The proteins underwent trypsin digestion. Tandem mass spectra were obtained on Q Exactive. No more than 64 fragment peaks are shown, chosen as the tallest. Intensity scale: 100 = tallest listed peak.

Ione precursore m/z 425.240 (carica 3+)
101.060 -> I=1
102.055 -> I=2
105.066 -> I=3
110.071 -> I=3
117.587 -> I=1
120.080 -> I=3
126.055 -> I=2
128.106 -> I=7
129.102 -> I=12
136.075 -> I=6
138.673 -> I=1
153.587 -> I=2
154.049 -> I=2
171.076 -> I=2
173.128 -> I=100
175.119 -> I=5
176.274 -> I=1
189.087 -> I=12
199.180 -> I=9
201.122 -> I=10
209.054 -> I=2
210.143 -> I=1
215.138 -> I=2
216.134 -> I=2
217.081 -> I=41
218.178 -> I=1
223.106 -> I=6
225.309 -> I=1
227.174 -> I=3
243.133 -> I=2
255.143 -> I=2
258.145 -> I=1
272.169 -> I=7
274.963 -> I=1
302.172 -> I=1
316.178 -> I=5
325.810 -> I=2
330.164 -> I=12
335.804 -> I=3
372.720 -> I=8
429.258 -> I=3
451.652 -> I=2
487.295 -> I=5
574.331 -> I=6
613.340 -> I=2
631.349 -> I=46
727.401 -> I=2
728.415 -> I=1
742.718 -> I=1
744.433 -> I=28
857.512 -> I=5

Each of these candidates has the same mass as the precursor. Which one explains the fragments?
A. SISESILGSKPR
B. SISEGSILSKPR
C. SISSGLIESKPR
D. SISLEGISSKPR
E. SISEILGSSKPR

Candidate E. Looking at matched b and y ions, we get 6 for A, 6 for B, 4 for C, 7 for D and 11 for E.

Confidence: 0.98
Marked peaks: 175.12 is y1 | 272.17 is y2 | 487.30 is y4 | 574.33 is y5 | 631.35 is y6 | 316.18 is y6++ | 744.43 is y7 | 372.72 is y7++ | 857.51 is y8 | 429.26 is y8++ | 201.12 is b2 | 255.14 is y2-NH3 | 613.34 is y6-H2O | 727.40 is y7-NH3 | 173.13 is a2 | 189.09 is internal SE-CO | 199.18 is internal IL-CO | 215.14 is internal EI-CO | 216.13 is internal SK | 217.08 is internal SE | 227.17 is internal IL | 243.13 is internal EI | 258.15 is internal LGS | 330.16 is internal ISE | 102.06 is immonium E